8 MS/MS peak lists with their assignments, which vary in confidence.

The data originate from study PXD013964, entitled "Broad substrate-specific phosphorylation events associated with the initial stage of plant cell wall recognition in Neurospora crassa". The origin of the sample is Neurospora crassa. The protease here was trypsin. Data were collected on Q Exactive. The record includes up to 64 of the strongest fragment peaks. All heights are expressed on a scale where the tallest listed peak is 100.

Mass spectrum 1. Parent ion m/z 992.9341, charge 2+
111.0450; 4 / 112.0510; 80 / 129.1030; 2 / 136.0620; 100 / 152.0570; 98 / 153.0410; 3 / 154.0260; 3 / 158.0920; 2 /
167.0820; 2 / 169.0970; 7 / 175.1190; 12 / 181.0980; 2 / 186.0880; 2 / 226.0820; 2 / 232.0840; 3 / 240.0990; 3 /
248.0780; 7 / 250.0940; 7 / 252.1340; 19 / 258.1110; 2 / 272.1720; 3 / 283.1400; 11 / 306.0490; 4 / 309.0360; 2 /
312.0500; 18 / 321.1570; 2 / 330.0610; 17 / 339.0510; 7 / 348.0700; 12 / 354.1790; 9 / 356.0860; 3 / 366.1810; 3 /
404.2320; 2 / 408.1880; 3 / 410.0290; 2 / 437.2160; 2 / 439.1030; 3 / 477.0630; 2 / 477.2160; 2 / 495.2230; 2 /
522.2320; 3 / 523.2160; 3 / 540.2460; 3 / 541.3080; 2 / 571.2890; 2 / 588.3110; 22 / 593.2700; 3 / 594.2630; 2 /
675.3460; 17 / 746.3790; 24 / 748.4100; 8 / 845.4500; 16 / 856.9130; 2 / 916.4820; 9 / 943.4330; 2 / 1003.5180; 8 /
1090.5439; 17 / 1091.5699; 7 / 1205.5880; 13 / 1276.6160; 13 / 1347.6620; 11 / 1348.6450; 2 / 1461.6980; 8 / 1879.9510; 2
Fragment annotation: 175.1190 (y1), 404.2320 (y4), 588.3110 (y6), 675.3460 (y7), 746.3790 (y8), 845.4500 (y9), 916.4820 (y10), 1003.5180 (y11), 1090.5439 (y12), 1205.5880 (y13), 1276.6160 (y14), 1347.6620 (y15), 1461.6980 (y16), 356.0860 (b3), 158.0920 (y1-NH3), 571.2890 (y6-NH3), 856.9130 (y19-H3PO4++), 258.1110 (b3-H3PO4), 540.2460 (b6-H3PO4), 283.1400 (internal PAN), 354.1790 (internal PANA)
Assignment: SST[+79.9663]PANAADSSAVASPSASAR (prob. 0.90); alternatively S[+79.9663]STPANAADSSAVASPSASAR (prob. 0.05)
The site of the modification is ambiguous.
PTMs: phosphorylation on T3
Explained intensity: 31%

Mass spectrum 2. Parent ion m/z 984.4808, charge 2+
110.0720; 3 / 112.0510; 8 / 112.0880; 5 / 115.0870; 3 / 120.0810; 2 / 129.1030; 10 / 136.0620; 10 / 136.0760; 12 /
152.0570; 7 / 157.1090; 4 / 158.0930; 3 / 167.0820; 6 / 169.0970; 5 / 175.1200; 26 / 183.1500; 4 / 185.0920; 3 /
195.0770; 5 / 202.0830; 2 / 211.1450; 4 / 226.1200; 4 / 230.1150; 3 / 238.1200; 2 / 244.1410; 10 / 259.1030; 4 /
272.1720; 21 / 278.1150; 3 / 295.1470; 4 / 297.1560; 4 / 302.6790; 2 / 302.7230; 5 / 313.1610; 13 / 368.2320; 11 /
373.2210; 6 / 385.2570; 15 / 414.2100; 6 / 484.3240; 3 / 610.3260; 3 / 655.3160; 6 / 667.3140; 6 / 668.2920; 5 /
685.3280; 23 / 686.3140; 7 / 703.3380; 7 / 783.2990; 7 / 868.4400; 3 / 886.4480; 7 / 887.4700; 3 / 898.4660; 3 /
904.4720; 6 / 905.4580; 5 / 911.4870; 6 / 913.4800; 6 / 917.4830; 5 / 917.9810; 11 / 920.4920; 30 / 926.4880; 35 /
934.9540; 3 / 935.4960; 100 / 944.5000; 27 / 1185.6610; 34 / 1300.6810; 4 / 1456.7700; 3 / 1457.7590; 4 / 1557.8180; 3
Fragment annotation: 175.1200 (y1), 385.2570 (y3), 484.3240 (y4), 1185.6610 (y11), 1300.6810 (y12), 1456.7700 (y14), 1557.8180 (y15), 244.1410 (b2), 783.2990 (b7), 157.1090 (y1-H2O), 158.0930 (y1-NH3), 368.2320 (y3-NH3), 313.1610 (b3-H3PO4), 414.2100 (b4-H3PO4), 685.3280 (b7-H3PO4), 935.4960 (prec-H3PO4++), 183.1500 (internal PI-CO), 211.1450 (internal PI), 230.1150 (internal QT), 112.0880 (immonium R-NH3)
Assignment: RSS[+79.9663]TGVDGQTVNTTVPIR (prob. 0.80); alternatively RS[+79.9663]STGVDGQTVNTTVPIR (prob. 0.10); alternatively another sequence or form (prob. 0.10)
The site of the modification is ambiguous.

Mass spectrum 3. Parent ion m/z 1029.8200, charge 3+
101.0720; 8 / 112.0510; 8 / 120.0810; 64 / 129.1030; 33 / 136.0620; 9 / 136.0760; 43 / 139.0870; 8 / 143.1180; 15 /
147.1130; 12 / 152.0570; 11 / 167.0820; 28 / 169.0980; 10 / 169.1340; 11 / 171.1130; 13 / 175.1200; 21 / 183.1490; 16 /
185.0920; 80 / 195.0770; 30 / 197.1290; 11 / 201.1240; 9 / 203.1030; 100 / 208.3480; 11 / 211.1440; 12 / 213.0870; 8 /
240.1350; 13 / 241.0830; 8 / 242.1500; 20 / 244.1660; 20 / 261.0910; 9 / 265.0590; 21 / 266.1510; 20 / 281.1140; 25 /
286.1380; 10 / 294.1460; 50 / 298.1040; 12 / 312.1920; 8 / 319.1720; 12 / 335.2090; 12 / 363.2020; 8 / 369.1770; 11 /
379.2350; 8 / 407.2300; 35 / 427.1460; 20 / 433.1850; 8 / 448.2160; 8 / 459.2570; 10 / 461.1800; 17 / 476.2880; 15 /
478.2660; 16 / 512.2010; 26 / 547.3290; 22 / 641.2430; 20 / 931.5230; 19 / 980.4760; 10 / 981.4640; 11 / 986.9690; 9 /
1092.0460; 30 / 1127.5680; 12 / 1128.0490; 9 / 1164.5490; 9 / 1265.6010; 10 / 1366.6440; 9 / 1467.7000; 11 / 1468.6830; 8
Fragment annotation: 175.1200 (y1), 319.1720 (y3), 448.2160 (y4), 1164.5490 (y10), 1265.6010 (y11), 1366.6440 (y12), 1467.7000 (y13), 986.9690 (y18++), 1092.0460 (y20++), 1127.5680 (y21++), 261.0910 (b2), 101.0720 (immonium Q)
Assignment: MEPS[+79.9663]PVLAPITTTTTTTTTEETQKEGSR (prob. 0.90)
PTMs: phosphorylation on S4
Explained intensity: 13%

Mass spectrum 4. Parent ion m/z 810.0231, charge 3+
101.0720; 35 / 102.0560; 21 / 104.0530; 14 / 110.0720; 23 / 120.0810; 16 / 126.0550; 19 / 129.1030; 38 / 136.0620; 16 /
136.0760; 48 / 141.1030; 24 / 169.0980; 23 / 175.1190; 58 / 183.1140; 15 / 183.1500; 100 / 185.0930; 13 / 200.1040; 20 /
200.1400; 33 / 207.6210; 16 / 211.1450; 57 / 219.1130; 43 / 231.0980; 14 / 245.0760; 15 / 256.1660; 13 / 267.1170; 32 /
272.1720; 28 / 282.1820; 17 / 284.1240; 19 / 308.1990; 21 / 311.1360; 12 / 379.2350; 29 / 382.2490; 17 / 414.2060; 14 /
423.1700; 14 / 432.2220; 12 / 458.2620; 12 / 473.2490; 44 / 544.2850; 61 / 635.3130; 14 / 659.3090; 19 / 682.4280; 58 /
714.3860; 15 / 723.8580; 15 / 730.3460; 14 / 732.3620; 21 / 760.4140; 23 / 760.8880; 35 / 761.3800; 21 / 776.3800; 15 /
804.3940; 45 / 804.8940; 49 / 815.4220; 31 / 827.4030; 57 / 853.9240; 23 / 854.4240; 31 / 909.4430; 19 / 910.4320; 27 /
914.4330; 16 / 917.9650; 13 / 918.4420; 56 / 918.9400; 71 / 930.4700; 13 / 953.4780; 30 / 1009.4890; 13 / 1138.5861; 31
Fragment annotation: 175.1190 (y1), 473.2490 (y5), 544.2850 (y6), 659.3090 (y7), 730.3460 (y8), 827.4030 (y9), 414.2060 (y9++), 914.4330 (y10), 714.3860 (b7-H3PO4), 815.4220 (b8-H3PO4), 284.1240 (internal PAD), 102.0560 (immonium E), 136.0760 (immonium Y)
Assignment: YVS[+79.9663]PTALTEEVDESPADAPGSGR (prob. 0.60); alternatively YVSPT[+79.9663]ALTEEVDESPADAPGSGR (prob. 0.20); alternatively YVSPTALTEEVDES[+79.9663]PADAPGSGR (prob. 0.05); alternatively another sequence or form (prob. 0.15)
The site of the modification is ambiguous.

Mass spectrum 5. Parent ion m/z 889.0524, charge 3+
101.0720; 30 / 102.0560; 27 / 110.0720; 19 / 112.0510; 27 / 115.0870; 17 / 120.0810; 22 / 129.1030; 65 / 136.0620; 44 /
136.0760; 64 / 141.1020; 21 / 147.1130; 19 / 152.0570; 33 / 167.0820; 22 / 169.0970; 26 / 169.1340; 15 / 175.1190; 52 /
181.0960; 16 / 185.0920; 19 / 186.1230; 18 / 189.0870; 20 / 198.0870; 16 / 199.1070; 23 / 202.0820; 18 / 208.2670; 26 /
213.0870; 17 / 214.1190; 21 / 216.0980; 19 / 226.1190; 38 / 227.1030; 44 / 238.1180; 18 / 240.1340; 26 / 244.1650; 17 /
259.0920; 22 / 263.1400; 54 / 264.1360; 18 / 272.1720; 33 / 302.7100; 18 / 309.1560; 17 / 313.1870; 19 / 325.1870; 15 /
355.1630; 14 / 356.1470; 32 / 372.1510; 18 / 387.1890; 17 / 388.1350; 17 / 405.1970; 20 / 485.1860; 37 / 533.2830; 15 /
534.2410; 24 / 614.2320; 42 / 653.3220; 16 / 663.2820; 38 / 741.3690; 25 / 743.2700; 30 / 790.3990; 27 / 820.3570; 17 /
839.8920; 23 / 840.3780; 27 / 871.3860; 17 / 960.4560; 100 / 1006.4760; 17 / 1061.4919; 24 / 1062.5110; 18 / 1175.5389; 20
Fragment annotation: 147.1130 (y1), 790.3990 (y8), 1006.4760 (y10), 129.1030 (y1-H2O), 186.1230 (y2-H2O), 387.1890 (y8-NH3++), 102.0560 (immonium E), 136.0760 (immonium Y)
Assignment: T[+79.9663]KSPAAAGESGSESGVYTDVDVDSAGK (prob. 0.25); alternatively TKS[+79.9663]PAAAGESGSESGVYTDVDVDSAGK (prob. 0.25); alternatively TKSPAAAGESGSESGVY[+79.9663]TDVDVDSAGK (prob. 0.05); alternatively another sequence or form (prob. 0.45)
The site of the modification is ambiguous.

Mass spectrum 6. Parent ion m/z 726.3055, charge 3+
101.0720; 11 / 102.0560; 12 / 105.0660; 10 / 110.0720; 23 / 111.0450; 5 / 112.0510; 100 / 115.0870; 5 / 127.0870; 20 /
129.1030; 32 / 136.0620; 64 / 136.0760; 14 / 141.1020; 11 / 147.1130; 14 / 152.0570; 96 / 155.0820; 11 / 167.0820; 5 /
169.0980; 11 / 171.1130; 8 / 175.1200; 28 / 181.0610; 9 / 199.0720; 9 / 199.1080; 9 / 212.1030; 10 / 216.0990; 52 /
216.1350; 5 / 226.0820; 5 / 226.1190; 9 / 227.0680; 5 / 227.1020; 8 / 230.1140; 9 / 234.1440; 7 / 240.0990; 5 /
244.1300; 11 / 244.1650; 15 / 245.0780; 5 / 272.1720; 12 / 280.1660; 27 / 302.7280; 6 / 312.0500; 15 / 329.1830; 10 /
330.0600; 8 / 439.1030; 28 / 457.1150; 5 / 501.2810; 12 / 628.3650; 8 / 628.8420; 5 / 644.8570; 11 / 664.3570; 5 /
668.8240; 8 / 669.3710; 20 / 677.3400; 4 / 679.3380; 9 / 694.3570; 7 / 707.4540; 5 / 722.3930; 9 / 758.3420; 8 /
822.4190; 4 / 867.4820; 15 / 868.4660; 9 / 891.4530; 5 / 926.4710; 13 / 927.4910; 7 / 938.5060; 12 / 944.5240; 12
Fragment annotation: 147.1130 (y1), 234.1440 (y2), 664.3570 (y6), 822.4190 (y8), 216.0990 (b2), 329.1830 (b3), 129.1030 (y1-H2O), 216.1350 (y2-H2O), 199.0720 (b2-NH3), 101.0720 (immonium Q), 102.0560 (immonium E)
Assignment: SQIPESSDGESS[+79.9663]ASATETVSK (prob. 0.30); alternatively SQIPESSDGES[+79.9663]SASATETVSK (prob. 0.30); alternatively SQIPESS[+79.9663]DGESSASATETVSK (prob. 0.10); alternatively SQIPES[+79.9663]SDGESSASATETVSK (prob. 0.10); alternatively another sequence or form (prob. 0.20)
The site of the modification is ambiguous.

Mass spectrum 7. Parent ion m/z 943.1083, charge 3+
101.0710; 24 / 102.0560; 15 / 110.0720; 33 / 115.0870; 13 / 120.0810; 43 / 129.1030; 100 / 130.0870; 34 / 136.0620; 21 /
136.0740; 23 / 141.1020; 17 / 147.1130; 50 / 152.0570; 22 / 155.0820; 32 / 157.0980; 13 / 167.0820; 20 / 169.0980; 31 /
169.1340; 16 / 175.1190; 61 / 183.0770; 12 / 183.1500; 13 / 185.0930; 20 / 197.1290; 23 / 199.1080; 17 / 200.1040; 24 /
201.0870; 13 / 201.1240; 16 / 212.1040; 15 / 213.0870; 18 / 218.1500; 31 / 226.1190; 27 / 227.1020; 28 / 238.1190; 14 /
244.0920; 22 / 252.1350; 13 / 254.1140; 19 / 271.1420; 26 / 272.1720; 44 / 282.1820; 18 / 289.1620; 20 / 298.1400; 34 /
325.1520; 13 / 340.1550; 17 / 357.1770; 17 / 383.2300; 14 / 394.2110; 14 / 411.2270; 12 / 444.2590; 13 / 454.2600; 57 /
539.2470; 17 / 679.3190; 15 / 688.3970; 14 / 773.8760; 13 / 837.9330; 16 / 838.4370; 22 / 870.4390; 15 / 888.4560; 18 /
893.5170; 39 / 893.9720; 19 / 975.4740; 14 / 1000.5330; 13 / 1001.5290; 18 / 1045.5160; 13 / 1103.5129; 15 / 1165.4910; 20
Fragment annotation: 147.1130 (y1), 975.4740 (y9), 394.2110 (b8++), 888.4560 (b9), 1001.5290 (b10), 129.1030 (y1-H2O), 130.0870 (y1-NH3), 870.4390 (b9-H2O), 102.0560 (immonium E)
Assignment: RNTASSVATLS[+79.9663]SNPDGTLGKVDEEGNK (prob. 0.25); alternatively RNTASSVATLSS[+79.9663]NPDGTLGKVDEEGNK (prob. 0.25); alternatively RNTASSVATLSSNPDGT[+79.9663]LGKVDEEGNK (prob. 0.10); alternatively another sequence or form (prob. 0.40)
The site of the modification is ambiguous.

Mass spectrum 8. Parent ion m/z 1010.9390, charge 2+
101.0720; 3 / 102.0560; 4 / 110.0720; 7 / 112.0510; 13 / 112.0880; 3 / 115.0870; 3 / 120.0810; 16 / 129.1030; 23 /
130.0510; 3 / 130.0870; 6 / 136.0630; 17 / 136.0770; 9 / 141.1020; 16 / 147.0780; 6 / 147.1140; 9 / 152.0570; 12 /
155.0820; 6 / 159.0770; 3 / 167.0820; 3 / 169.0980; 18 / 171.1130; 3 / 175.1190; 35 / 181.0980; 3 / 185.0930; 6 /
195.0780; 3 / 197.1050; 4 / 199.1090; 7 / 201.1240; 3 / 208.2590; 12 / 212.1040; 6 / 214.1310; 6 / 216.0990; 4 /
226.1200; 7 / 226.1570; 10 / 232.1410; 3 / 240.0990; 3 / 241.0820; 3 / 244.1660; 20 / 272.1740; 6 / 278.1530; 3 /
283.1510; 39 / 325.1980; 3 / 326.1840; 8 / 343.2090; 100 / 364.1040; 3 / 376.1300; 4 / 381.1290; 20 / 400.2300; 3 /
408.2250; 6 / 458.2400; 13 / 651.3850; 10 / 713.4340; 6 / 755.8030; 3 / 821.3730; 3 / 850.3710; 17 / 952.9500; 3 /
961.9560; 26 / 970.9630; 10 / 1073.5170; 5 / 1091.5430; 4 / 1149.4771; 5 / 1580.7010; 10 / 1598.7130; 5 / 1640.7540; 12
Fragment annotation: 175.1190 (y1), 343.2090 (y3), 458.2400 (y4), 850.3710 (y8), 1149.4771 (y11), 1640.7540 (y16), 214.1310 (b2), 381.1290 (b3), 325.1980 (y3-H2O), 326.1840 (y3-NH3), 197.1050 (b2-NH3), 283.1510 (b3-H3PO4), 364.1040 (b3-NH3), 1580.7010 (b16-H3PO4), 961.9560 (prec-H3PO4++), 141.1020 (internal PA-CO), 167.0820 (internal PS-H2O), 169.0980 (internal PA), 185.0930 (internal PS), 112.0880 (immonium R-NH3), 136.0770 (immonium Y)
Assignment: GRS[+79.9663]PPSPLPSDGGYDDPAR (prob. 0.90)
PTMs: phosphorylation on S3
Explained intensity: 55%